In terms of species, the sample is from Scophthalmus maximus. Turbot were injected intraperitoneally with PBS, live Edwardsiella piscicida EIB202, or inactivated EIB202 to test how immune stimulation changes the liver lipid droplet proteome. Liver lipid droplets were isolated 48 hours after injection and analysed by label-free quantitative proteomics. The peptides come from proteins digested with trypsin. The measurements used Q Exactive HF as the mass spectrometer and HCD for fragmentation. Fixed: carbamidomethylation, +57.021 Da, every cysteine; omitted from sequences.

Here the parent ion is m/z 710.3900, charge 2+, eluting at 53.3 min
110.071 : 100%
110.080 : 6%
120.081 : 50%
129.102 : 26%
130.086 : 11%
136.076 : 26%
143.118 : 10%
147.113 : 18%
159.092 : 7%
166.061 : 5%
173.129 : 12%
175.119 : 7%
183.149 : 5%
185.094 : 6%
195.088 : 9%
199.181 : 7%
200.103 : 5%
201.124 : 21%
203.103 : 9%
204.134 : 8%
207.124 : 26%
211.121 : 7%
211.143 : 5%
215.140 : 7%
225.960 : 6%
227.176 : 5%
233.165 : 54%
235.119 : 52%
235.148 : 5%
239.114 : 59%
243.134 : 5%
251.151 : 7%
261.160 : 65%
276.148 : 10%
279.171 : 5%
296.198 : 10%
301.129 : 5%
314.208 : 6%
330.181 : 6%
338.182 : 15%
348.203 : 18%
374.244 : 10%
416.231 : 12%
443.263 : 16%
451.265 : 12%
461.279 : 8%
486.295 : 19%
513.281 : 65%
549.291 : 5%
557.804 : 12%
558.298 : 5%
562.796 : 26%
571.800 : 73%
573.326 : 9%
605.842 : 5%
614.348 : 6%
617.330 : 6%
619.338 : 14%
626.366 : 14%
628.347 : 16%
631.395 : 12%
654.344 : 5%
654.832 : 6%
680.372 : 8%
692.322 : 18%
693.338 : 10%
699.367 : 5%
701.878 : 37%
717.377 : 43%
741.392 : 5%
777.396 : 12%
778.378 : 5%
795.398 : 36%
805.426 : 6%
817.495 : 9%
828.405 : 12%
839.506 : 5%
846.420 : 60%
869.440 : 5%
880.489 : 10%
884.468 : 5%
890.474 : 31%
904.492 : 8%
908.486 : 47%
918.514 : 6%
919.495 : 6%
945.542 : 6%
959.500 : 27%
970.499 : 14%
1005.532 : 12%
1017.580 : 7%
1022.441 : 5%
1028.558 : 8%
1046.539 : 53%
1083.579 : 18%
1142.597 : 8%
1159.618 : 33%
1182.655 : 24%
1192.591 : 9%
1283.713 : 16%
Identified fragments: y1+ +K = 147.113, y4+ +PIE = 486.295, y5+ +S = 573.326, y7+ +GS = 717.377, y8+ +E = 846.420, y9+ +I = 959.500, y10+ +S = 1046.539, y11+ +L = 1159.618, b2+ +LF = 261.160, b3+ +L = 374.244, b4+ +S = 461.279, y1-H2O+ = 129.102, y1-NH3+ = 130.086, y7-H2O+ = 699.367, y8-H2O+ = 828.405, y11-NH3+ = 1142.597, y11-NH3++ = 571.800, b4-H2O+ = 443.263, a2+ = 233.165, p-NH3++ = 701.878, internal LSI-H2O = 296.198, internal LSI = 314.208, imm F = 120.081
Likeliest peptide: LFLSIEGSSPIEK
ID confidence: very strong, 99%
Modifications: none; Theoretical neutral mass: 1418.7657 Da; Matched intensity: 38%; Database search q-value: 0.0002